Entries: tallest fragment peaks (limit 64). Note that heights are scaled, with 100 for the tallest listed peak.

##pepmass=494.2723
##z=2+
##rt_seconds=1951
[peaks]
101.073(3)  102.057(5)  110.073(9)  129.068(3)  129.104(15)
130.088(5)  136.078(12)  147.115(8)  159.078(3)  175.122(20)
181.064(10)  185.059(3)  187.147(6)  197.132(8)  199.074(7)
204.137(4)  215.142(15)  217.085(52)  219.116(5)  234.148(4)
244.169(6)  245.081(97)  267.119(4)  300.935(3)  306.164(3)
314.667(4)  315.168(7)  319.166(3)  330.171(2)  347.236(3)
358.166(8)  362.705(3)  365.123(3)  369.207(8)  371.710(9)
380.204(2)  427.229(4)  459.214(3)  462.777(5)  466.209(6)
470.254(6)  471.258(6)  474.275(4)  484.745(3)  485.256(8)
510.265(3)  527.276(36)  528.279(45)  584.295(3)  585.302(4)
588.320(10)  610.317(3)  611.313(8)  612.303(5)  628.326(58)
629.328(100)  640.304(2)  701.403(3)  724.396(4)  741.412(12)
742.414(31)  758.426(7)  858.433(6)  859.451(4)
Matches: {"GATGLNAVER": 0.85}
Molecular formula: C40H70N14O15
Mass error: +15.7 ppm
Share of listed intensity explained: 8%
Backbone bonds with an ion: 7 of 9
Precursor neutral mass: 986.530 Da
Fragment annotation:
y1	175.122
y5	588.320
y7	758.426
immonium E	102.057
y4	474.275
b7	585.302
y6	701.403
a2	101.073
b2	129.068

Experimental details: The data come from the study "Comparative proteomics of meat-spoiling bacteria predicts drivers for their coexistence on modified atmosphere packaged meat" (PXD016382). Recorded for this sample: material: bacterial cells; medium: meat simulation medium; time: exponential growth phase. The protein sample was treated with trypsin for digestion. The instrument in this experiment was Q Exactive HF-X; ions were fragmented by HCD.